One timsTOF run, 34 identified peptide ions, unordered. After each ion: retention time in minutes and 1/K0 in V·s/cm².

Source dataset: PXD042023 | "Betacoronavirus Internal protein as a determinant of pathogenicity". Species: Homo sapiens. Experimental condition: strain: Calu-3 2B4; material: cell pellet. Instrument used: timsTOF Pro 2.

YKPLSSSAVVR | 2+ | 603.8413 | 18.1 min | 0.904
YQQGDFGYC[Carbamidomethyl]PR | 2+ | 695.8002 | 24.4 min | 0.955
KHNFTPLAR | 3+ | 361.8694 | 11.7 min | 0.726
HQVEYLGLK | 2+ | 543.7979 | 22.1 min | 0.884
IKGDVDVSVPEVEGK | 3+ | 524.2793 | 29.0 min | 0.806
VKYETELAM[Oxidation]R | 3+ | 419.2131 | 17.2 min | 0.725
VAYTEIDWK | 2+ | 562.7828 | 33.8 min | 0.894
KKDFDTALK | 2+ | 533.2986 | 10.5 min | 0.842
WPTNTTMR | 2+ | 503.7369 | 21.7 min | 0.825
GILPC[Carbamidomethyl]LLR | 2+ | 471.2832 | 41.7 min | 0.823
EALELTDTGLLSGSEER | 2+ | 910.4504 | 42.1 min | 1.126
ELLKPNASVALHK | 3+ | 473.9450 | 22.7 min | 0.809
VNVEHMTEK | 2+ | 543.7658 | 12.2 min | 0.872
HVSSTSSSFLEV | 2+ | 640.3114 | 33.6 min | 0.920
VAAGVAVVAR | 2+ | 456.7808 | 20.3 min | 0.793
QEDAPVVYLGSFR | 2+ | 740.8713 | 41.9 min | 1.027
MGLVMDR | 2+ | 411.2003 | 24.8 min | 0.774
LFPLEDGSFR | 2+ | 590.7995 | 41.4 min | 0.903
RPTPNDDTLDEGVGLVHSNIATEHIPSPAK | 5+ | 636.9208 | 37.2 min | 0.925
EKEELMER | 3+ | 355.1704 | 11.2 min | 0.709
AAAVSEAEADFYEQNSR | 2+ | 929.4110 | 32.0 min | 1.080
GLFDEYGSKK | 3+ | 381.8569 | 24.1 min | 0.699
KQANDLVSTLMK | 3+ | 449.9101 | 31.5 min | 0.774
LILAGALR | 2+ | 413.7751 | 37.9 min | 0.795
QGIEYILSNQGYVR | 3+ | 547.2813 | 40.4 min | 0.851
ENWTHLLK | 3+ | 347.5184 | 29.2 min | 0.707
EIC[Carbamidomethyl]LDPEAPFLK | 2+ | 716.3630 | 45.1 min | 1.013
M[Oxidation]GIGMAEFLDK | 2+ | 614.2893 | 40.5 min | 0.928
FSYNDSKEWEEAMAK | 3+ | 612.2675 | 34.7 min | 0.856
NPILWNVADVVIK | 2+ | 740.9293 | 50.4 min | 1.026
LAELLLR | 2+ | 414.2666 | 36.0 min | 0.781
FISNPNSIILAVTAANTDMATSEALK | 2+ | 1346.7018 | 52.9 min | 1.406
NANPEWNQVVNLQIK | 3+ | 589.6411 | 42.0 min | 0.855
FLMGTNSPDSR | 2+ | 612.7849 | 25.3 min | 0.905